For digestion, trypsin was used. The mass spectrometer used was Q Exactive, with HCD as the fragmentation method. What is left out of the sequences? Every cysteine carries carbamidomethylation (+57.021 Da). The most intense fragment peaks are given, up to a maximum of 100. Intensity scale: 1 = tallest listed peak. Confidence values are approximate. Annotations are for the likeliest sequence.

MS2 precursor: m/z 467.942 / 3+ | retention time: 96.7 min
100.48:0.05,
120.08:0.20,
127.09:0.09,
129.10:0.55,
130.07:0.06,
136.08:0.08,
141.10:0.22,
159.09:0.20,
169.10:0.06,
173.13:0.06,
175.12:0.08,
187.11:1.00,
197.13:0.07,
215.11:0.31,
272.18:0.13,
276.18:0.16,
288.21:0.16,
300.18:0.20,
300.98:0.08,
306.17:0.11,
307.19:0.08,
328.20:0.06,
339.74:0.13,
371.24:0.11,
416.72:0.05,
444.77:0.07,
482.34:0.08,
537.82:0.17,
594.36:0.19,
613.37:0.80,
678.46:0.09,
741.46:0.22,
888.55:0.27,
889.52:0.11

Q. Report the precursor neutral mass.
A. Neutral mass = 3 × (m/z − 1.00728) = 1400.804 Da.

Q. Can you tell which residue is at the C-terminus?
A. It is arginine (R).

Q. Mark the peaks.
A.
175.12 y(1) +R
288.21 y(2) +L
613.37 y(5) +PVE
307.19 y(5)^2+
741.46 y(6) +K
371.24 y(6)^2+
888.55 y(7) +F
444.77 y(7)^2+
537.82 y(8)^2+ +W
594.36 y(9)^2+ +L
215.11 b(2) +DV
328.20 b(3) +L
187.11 a(2)
197.13 internal PV
272.18 internal LW-28
276.18 internal FK
300.18 internal LW
120.08 imm F
159.09 imm W

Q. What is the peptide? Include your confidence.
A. DVLWFKPVELR, probability 99%